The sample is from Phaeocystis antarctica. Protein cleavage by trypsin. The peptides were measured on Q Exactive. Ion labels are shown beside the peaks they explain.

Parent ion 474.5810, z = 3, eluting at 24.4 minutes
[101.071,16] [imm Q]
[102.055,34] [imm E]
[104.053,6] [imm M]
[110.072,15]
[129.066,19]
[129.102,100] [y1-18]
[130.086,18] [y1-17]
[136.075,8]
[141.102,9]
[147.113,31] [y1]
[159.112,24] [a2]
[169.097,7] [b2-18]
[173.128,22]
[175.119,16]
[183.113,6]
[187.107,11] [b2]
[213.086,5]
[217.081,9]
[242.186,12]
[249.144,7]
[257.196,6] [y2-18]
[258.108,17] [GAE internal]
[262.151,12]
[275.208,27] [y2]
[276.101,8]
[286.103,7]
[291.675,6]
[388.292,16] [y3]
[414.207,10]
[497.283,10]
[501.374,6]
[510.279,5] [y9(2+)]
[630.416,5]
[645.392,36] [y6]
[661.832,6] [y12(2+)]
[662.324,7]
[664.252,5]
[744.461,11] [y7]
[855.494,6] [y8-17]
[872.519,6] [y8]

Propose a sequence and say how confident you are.
VSSEM(ox)QVGAEIKK, secure

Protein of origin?
Mitochondrial outer membrane protein porin (PANT1444_LOCUS14266, A0A7S0HNL0), residues 221 to 233; the same sequence is also encoded elsewhere (other genes: 1).